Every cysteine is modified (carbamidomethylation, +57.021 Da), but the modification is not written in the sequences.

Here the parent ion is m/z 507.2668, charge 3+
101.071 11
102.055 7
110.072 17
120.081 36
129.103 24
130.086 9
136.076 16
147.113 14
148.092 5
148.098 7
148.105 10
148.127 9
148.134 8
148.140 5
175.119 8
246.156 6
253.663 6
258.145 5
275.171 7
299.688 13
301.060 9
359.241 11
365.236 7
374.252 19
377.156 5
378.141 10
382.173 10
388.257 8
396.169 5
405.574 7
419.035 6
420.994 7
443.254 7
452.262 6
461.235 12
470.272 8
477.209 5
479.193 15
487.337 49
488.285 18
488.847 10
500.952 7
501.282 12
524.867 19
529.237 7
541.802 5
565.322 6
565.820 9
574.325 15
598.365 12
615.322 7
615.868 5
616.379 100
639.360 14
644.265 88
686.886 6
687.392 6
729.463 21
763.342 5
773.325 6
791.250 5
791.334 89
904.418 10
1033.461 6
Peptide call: ERNEDFIEIARK
ID confidence: confident
Close rivals: none
Mass error: -0.3 ppm; Matched intensity: 58%; Bond coverage: 7 of 11; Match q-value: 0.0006; Protein match: Synaptojanin-1 (SYNJ1, O43426); Protein positions: 699-710; Measured neutral mass: 1518.779 Da
Explained peaks:
101.071 11 ?
102.055 7 a1
110.072 17 ?
120.081 36 F immonium
129.103 24 y1-H2O
130.086 9 y1-NH3
136.076 16 ?
147.113 14 y1
148.092 5 ?
148.098 7 ?
148.105 10 ?
148.127 9 ?
148.134 8 ?
148.140 5 ?
175.119 8 ?
246.156 6 ?
253.663 6 ?
258.145 5 ?
275.171 7 ?
299.688 13 y5-H2O^2
301.060 9 ?
359.241 11 ?
365.236 7 y6^2
374.252 19 y3
377.156 5 ?
378.141 10 ?
382.173 10 ?
388.257 8 ?
396.169 5 b6^2
405.574 7 ?
419.035 6 ?
420.994 7 ?
443.254 7 ?
452.262 6 ?
461.235 12 ?
470.272 8 internal-EIAR
477.209 5 ?
479.193 15 ?
487.337 49 y4
488.285 18 ?
488.847 10 ?
500.952 7 ?
501.282 12 ?
524.867 19 ?
529.237 7 b4
541.802 5 ?
565.322 6 ?
565.820 9 ?
574.325 15 ?
598.365 12 y5-H2O
615.322 7 ?
615.868 5 ?
616.379 100 y5
639.360 14 ?
644.265 88 b5
686.886 6 ?
687.392 6 ?
729.463 21 y6
763.342 5 a6
773.325 6 b6-H2O
791.250 5 ?
791.334 89 b6
904.418 10 b7
1033.461 6 b8

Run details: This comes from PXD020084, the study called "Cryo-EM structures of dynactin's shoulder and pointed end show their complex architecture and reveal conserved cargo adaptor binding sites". Sample from Homo sapiens. The sample: run type: fraction series; material: purified dynactin complex from brain; treatment: BS3 crosslinking; dose: 1.5 mM BS3; time: 2 hours crosslinking at 4 °C; extract: strong cation exchange crosslink enrichment; fraction: SCX fractions 22-23. Proteolysis: trypsin. Note that the instrument was Orbitrap Fusion Lumos.